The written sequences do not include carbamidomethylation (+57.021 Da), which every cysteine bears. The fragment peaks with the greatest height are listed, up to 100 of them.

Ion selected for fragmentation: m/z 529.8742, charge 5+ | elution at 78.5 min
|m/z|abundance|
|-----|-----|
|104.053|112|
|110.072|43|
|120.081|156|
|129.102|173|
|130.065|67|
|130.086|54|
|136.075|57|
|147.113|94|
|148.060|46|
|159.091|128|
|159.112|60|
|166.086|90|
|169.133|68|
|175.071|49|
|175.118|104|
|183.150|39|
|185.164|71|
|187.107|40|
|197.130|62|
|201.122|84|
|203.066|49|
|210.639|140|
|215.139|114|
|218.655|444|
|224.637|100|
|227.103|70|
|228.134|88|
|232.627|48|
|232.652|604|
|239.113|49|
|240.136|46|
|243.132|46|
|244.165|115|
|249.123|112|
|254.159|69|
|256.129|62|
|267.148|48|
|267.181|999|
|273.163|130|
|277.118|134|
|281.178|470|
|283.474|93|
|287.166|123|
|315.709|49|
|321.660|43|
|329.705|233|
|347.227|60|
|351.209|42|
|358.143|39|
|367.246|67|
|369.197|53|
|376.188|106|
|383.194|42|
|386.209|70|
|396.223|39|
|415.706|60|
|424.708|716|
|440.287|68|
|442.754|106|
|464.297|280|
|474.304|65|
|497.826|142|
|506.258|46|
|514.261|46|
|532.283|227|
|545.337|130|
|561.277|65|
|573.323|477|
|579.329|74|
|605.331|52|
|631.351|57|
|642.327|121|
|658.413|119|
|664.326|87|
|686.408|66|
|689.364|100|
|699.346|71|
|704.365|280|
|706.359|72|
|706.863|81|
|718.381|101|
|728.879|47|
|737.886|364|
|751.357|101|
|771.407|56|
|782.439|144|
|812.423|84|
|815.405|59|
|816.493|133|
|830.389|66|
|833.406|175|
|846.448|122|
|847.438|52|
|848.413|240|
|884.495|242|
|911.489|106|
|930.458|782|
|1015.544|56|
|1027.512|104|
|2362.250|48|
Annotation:
- 110.07: imm H
- 159.09: imm W
- 175.07: a2
- 175.12: y1
- 203.07: b2
- 283.47: y8+++
- 369.20: y3
- 376.19: y7++
- 424.71: y8++
- 506.26: y4
- 561.28: y11++
- 664.33: y6
- 706.36: b12++
- 706.86: b12++ 13C
- 751.36: y7
- 830.39: b7
- 848.41: y8
- 930.46: y9-NH3
First choice: SDLEKQEKPVAWLSSVPSSAHGHR
Reliability: 90%
Next best: none in contention
Chemical formula: C115H181N35O37
Precursor mass error: -0.4 ppm
Explained intensity: 22%
Backbone bonds with an ion: 10 of 23
Protein: CD1d1 antigen (Cd1d1, A0A0R4J090)
Position in protein: 199-222
Taxon: Mus musculus
Neutral mass: 2644.335 Da
Stretches of unproven order: S1-D2, L3-E7, K8-W12, S14-V16, S19-A20, G22-H23

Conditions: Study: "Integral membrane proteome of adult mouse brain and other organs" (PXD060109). Source species: Mus musculus. Experimental condition: genotype: wild type; material: spleen; extract: integral membrane fraction (carbonate-extracted); time: adult. Enzymatic digestion was performed using trypsin.